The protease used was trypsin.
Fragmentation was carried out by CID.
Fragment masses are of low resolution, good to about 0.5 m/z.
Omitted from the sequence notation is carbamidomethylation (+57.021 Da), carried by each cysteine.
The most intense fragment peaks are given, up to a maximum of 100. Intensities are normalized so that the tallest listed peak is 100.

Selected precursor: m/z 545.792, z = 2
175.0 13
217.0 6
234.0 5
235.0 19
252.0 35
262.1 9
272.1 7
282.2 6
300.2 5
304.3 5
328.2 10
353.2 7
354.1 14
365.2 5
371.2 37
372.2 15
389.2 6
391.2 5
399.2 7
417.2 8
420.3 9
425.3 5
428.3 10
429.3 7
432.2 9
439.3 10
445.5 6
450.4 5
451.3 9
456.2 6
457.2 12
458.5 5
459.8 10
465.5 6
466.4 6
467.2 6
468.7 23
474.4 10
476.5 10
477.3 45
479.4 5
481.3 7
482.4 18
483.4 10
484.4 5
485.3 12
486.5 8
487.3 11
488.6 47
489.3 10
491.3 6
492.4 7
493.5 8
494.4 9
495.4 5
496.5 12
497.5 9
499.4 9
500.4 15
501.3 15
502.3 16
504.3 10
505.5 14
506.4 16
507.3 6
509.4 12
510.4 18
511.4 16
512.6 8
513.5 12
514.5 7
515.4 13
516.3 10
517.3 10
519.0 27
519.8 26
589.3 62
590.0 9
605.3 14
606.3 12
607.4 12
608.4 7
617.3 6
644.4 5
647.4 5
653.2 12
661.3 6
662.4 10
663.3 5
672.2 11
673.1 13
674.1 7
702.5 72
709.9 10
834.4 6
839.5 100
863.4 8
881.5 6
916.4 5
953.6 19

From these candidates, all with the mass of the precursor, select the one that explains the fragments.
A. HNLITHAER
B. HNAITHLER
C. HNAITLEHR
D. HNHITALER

Candidate D.

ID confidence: high, 99%
Fragment matches:
175.0	y1
234.0	b2-H2O
235.0	b2-NH3
252.0	b2
304.3	y2
371.2	b3-H2O
389.2	b3
399.2	y3-H2O
417.2	y3
420.3	y7++
477.3	y8++
485.3	b4-NH3
502.3	b4
589.3	y5
702.5	y6
839.5	y7
916.4	b8
953.6	y8